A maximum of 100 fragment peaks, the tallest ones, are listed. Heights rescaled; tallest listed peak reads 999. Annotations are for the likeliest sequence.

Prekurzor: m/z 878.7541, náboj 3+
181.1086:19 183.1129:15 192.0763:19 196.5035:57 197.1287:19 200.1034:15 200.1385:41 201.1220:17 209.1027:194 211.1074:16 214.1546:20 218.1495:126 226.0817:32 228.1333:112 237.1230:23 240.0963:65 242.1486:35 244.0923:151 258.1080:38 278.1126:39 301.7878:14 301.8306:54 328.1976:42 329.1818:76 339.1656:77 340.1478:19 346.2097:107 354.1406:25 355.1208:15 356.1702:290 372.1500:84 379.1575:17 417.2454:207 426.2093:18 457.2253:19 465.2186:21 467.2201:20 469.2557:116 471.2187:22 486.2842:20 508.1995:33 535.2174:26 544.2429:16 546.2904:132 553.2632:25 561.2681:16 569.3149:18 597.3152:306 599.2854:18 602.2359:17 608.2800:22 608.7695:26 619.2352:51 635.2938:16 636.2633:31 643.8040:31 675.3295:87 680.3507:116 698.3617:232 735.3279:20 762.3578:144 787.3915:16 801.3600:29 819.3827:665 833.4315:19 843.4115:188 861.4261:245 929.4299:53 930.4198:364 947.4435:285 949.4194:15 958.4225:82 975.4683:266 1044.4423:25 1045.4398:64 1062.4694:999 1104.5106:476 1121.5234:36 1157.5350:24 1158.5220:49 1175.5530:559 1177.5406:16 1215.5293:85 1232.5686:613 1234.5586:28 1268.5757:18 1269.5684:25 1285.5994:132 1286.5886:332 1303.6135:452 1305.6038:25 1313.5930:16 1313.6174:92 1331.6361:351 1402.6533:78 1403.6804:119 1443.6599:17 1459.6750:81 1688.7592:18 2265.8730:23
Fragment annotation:
218.1495	y(2) +AK
346.2097	y(3) +Q
417.2454	y(4) +A
546.2904	y(5) +E
675.3295	y(6) +E
762.3578	y(7) +S
819.3827	y(8) +G
947.4435	y(9) +Q
1062.4694	y(10) +D
1175.5530	y(11) +L
1303.6135	y(12) +Q
209.1027	b(2) +AH
356.1702	b(3) +F
469.2557	b(4) +L
597.3152	b(5) +Q
698.3617	b(6) +T
861.4261	b(7) +Y
975.4683	b(8) +N
1104.5106	b(9) +E
1232.5686	b(10) +Q
1331.6361	b(11) +V
200.1385	y(2)-H2O
201.1220	y(2)-NH3
328.1976	y(3)-H2O
329.1818	y(3)-NH3
929.4299	y(9)-H2O
930.4198	y(9)-NH3
465.2186	y(9)-H2O^2
1045.4398	y(10)-NH3
1157.5350	y(11)-H2O
1158.5220	y(11)-NH3
1285.5994	y(12)-H2O
1286.5886	y(12)-NH3
680.3507	b(6)-H2O
843.4115	b(7)-H2O
544.2429	b(9)-NH3^2
608.2800	b(10)-NH3^2
1313.6174	b(11)-H2O
181.1086	a(2)
569.3149	a(5)
833.4315	a(7)
200.1034	internal AQ
214.1546	internal LQ-CO
226.0817	internal NE-H2O
228.1333	internal QV
240.0963	internal EQ-H2O
242.1486	internal LQ
244.0923	internal NE
258.1080	internal EQ
278.1126	internal YN
354.1406	internal NEQ-H2O
372.1500	internal NEQ
471.2187	internal NEQV
508.1995	internal TYNE
535.2174	internal YNEQ
Peptide: AHFLQTYNEQVQLDQGSEEAQAK
ID confidence: almost certain, 99%
Lower-ranked matches: n/a
Mods: none
Chemical formula: C113H172N32O41
Calculated mass: 2633.2358 Da
Precursor error: +1.8 ppm
Matched intensity: 87%
Cleavages seen: 20 of 22
Protein match: Snf7-domain-containing protein (SMACR_07161, A0A8S8ZM16)
Position in protein: 195-217

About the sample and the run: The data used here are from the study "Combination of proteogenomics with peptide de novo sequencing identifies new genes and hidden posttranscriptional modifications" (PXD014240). The specimen is from Sordaria macrospora. Sample conditions: strain: R19027 (wild type); genotype: wild type; genome: PRJNA391581; material: mycelium; time: 7 days; medium: BMM liquid medium; method: trypsin digestion, pH 8. The proteins were cleaved with trypsin.